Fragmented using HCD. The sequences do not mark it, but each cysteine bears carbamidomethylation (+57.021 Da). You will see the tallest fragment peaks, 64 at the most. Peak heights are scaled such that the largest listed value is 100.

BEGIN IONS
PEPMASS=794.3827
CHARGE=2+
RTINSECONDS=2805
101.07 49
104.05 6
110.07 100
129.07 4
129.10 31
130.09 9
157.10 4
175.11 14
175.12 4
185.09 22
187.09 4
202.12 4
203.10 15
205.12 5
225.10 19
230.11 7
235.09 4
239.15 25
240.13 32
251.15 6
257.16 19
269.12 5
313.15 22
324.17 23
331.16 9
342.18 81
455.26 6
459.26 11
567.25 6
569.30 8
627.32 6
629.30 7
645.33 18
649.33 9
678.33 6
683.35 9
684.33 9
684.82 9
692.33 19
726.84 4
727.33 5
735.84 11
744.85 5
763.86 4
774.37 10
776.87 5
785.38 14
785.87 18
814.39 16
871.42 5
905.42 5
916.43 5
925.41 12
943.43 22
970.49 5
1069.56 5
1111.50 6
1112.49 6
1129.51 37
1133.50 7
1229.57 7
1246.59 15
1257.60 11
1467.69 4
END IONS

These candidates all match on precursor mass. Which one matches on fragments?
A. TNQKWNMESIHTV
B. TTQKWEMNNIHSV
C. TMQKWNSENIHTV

B
Ion matches (b and y): 1 for A, 21 for B and 2 for C.

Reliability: 99%
Peak annotations: 101.07 immonium Q, 104.05 immonium M, 110.07 immonium H, 175.11 a2, 185.09 b2-H2O, 202.12 int TQ-CO, 203.10 b2, 205.12 y2, 225.10 int HS, 230.11 int TQ, 251.15 int IH, 257.16 int QK, 313.15 b3-H2O, 324.17 y3-H2O, 331.16 b3, 342.18 y3, 455.26 y4, 459.26 b4, 567.25 b9^2, 569.30 y5, 627.32 b5-H2O, 629.30 y10^2, 645.33 b5, 683.35 y6, 684.33 y11-H2O^2, 684.82 y11-NH3^2, 692.33 b11^2, 726.84 b12-H2O^2, 727.33 b12-NH3^2, 735.84 b12^2, 774.37 b6, 785.38 precursor-H2O^2, 785.87 precursor-NH3^2, 814.39 y7, 905.42 b7, 943.43 y8, 1111.50 y9-H2O, 1112.49 y9-NH3, 1129.51 y9, 1133.50 b9, 1229.57 b10-NH3, 1246.59 b10, 1257.60 y10